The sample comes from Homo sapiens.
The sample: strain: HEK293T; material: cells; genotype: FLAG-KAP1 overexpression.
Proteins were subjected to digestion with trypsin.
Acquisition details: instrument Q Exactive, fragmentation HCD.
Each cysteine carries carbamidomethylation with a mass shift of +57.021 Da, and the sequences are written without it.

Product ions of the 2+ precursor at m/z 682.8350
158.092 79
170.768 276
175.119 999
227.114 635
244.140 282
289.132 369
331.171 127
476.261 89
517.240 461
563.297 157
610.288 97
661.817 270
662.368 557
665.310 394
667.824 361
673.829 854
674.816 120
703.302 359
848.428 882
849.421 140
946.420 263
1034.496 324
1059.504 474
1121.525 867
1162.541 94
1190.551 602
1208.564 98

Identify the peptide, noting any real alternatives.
{"SRSGEGEVSGLMR": "very strong"}

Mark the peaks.
158.092: y1-NH3, 175.119: y1, 227.114: b2-NH3, 244.140: b2, 289.132: y2-NH3, 331.171: b3, 476.261: y4, 517.240: b5, 563.297: y5, 662.368: y6, 673.829: parent-H2O²⁺, 703.302: b7, 848.428: y8, 946.420: b10, 1034.496: y10, 1059.504: b11, 1121.525: y11, 1190.551: b12